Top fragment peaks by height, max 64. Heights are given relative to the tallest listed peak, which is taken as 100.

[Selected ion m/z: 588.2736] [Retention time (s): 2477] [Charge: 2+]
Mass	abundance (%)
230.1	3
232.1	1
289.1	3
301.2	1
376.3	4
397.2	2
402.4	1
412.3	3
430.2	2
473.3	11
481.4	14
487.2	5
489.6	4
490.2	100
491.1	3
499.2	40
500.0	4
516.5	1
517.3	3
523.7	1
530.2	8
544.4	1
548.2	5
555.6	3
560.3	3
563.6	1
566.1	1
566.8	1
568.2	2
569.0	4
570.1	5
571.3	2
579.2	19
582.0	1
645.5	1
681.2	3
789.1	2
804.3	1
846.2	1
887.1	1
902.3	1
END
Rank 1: (+229.16)-S(+79.97)LS(+79.97)PLGGR, 0.99
Modified residues: a TMT 6/10/11-plex tag on the N-terminus, phosphorylation on S1 and phosphorylation on S3 | Elemental formula: C41[13C]4H81N12[15N]O19P2 | Theoretical neutral mass: 1174.5351 Da | Share of listed intensity explained: 24% | Backbone bonds with an ion: 2 of 7 | Taxon: Homo sapiens | Observed mass: 1174.533 Da | Residues whose order the peaks leave open: S1-S3, P4-L5, G6-R8
Fragment annotation: 499.2 -> y5 | 481.4 -> y5-H2O | 412.3 -> b2-H3PO4 | 289.1 -> y3 | 681.2 -> y7-H3PO4 | 568.2 -> y6-H3PO4

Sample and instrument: The sample was prepared from Homo sapiens. Recorded for this sample: strain: HEK293T; material: cells; extract: phosphopeptide enrichment (Fe-NTA); fraction: 2. The proteins had been digested by trypsin. Run on Orbitrap Fusion Lumos, fragmented with CID. The fragment scans are low resolution (about ±0.5 m/z).